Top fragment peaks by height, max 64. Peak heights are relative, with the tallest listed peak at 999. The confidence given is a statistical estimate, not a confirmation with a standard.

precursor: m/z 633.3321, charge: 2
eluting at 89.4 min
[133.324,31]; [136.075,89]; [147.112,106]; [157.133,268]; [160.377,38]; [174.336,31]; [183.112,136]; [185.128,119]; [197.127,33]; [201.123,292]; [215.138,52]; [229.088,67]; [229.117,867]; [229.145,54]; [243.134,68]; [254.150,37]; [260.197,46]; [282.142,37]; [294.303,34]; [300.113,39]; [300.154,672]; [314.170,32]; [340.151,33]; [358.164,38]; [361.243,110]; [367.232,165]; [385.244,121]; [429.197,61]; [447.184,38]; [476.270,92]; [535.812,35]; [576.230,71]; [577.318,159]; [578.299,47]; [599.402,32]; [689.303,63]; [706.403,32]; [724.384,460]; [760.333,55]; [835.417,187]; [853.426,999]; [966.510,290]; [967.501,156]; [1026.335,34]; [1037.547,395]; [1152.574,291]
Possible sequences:
1. LDAIEFTDTIK (prob. 99%)
Formula: C57H92N12O20
Error: -4.3 ppm
Explained intensity: 79%
Measured neutral mass: 1264.650 Da
Labelled peaks:
147.112 → y1
157.133 → int(AI-28)
185.128 → int(AI)
197.127 → int(TI-18)
201.123 → a2
215.138 → int(TI)
229.117 → b2
243.134 → int(IE)
260.197 → y2
282.142 → b3-18
300.154 → b3
314.170 → int(AIE)
361.243 → y3
429.197 → int(DAIE)
476.270 → y4
577.318 → y5
724.384 → y6
835.417 → y7-18
853.426 → y7
966.510 → y8
1037.547 → y9
1152.574 → y10

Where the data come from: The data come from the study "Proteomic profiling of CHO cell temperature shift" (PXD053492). The sample under study is from Cricetulus griseus. Sample details: strain: CHO-K1 (monoclonal antibody producing); material: cells; medium: SFM-II; treatment: temperature shift to 31 °C. Protein cleavage by trypsin. Spectra were recorded on Orbitrap Eclipse using HCD fragmentation.